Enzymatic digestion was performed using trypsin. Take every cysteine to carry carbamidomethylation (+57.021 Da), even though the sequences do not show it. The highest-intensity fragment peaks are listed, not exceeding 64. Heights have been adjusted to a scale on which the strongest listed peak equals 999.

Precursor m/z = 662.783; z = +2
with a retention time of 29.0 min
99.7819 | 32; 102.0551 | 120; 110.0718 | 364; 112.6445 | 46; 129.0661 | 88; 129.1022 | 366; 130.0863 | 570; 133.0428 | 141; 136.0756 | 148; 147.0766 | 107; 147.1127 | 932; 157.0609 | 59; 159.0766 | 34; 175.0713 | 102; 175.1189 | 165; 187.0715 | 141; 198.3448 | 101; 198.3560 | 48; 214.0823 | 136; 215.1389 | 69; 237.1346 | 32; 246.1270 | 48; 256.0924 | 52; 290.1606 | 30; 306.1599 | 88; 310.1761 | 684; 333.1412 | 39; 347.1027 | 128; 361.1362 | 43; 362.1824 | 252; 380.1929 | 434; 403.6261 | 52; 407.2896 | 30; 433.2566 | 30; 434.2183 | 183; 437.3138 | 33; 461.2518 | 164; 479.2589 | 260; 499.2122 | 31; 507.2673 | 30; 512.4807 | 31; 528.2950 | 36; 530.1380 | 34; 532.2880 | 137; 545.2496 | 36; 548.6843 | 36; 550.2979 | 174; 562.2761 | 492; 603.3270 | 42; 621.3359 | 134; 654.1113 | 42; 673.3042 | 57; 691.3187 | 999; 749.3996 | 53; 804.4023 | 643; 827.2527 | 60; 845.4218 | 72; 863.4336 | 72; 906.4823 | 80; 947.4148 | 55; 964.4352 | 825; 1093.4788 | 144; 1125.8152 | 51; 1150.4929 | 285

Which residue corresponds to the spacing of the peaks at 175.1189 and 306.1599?
The gap equals 131.0410 and corresponds to methionine (M), which has a residue mass of 131.0405.

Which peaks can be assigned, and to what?
* 175.1189 = y1 +R
* 306.1599 = y2 +M
* 434.2183 = y3 +Q
* 562.2761 = y4 +Q
* 691.3187 = y5 +E
* 804.4023 = y6 +I
* 964.4352 = y7 +C
* 1093.4788 = y8 +E
* 1150.4929 = y9 +G
* 175.0713 = b2 +SS
* 361.1362 = b4 +GE
* 545.2496 = y4-NH3
* 673.3042 = y5-H2O
* 947.4148 = y7-NH3
* 157.0609 = b2-H2O
* 214.0823 = b3-H2O
* 147.0766 = a2
* 333.1412 = a4
* 159.0766 = GE-CO internal
* 187.0715 = GE internal
* 347.1027 = GEC internal
* 102.0551 = Imm-E
* 133.0428 = Imm-C(cam)

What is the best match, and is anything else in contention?
SSGECIEQQMR - 0.99